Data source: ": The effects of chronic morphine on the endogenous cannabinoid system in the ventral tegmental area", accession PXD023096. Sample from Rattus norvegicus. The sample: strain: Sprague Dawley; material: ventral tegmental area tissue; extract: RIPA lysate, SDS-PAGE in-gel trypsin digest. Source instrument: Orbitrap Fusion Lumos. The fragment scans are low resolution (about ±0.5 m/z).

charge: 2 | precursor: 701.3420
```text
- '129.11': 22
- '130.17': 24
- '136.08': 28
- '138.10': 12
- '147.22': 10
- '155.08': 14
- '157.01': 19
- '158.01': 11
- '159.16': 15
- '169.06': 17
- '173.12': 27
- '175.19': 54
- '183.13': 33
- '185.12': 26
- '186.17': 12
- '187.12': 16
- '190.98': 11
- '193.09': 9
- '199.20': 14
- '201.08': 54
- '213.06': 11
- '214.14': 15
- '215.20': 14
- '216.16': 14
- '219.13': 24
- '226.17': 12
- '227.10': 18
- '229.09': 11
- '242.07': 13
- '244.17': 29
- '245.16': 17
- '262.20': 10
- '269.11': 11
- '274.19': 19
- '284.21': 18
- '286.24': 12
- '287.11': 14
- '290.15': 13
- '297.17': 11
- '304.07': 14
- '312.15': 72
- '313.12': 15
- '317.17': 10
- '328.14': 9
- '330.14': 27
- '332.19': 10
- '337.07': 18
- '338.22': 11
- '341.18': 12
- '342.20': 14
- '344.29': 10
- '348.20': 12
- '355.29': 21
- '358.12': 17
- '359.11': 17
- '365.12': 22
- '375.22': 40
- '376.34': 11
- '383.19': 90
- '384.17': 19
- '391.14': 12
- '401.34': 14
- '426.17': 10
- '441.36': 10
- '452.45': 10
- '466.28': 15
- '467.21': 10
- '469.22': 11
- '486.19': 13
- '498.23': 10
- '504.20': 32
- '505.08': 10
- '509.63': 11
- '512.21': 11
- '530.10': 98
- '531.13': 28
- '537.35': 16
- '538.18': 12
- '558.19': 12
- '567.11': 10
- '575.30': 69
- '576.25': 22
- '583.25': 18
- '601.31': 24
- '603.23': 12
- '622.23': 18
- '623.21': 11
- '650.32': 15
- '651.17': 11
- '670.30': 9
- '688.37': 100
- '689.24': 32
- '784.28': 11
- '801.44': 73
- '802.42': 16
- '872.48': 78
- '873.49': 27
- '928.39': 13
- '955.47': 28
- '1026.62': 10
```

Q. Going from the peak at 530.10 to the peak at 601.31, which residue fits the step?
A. The step is 71.21; alanine (A) has residue mass 71.04 and matches it.

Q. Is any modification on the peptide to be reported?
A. Yes. The peptide carries the following: ammonia loss on the N-terminus and oxidation on M5.

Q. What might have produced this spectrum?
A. [Ammonia-loss]-QAEAM[Oxidation]ALLAEAER 0.99

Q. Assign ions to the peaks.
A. 688.37 y6; 530.10 b5; 383.19 b4; 872.48 y8; 801.44 y7; 312.15 b3; 575.30 y5; 175.19 y1; 375.22 y3; 183.13 b2; 689.24 y6 M+1; 504.20 y4; 531.13 b5 M+1; 873.49 y8 M+1; 601.31 b6; 365.12 b4-H2O; 576.25 y5 M+1; 384.17 b4 M+1; 583.25 b6-H2O; 284.21 a3; 802.42 y7 M+1; 155.08 a2; 287.11 y2-NH3; 512.21 b5-H2O; 376.34 y3 M+1; 505.08 y4 M+1

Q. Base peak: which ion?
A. m/z 688.37 is assigned as y6, that is, the last 6 residues (LAEAER), charge 1+.

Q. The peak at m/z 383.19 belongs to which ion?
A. m/z: 383.19 | Ion: b4 | Description: the first 4 residues (QAEA), charge 1+

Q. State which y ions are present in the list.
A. y1, y3, y4, y5, y6, y7 and y8.

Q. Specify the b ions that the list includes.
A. b2, b3, b4, b5 and b6.